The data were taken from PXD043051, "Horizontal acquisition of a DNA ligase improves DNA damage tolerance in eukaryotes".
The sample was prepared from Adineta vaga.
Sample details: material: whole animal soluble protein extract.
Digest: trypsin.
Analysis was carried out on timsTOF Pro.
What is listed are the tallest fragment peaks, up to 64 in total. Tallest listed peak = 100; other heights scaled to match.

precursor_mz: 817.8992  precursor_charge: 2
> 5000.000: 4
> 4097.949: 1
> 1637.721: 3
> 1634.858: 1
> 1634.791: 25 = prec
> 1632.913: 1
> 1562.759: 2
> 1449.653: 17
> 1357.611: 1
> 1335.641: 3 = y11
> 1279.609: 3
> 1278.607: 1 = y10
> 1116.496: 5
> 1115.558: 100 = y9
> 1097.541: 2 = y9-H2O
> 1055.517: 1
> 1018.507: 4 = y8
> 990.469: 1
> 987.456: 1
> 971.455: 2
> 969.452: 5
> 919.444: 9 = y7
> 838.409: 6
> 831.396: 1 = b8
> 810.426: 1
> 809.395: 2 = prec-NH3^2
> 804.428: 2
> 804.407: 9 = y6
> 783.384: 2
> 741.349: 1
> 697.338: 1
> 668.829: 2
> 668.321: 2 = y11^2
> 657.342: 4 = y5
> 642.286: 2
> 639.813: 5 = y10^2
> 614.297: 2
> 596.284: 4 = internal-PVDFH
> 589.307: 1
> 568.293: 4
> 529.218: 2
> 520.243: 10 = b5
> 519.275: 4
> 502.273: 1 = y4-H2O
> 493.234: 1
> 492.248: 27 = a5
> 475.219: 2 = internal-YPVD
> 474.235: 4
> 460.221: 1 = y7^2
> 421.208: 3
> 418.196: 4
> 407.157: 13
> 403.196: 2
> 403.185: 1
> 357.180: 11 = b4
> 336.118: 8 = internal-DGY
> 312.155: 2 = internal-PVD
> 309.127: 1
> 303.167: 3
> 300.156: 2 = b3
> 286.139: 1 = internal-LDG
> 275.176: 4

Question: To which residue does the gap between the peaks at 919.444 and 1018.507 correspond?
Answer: With a residue mass of 99.068, valine (V) matches the gap of 99.063.

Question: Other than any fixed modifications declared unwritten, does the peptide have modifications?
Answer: No, none.

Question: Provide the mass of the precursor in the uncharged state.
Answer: The neutral mass is 1633.784 Da, from (m/z − 1.00728) × 2.

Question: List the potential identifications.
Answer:
1) ALDGYPVDFHELMK, probability 0.99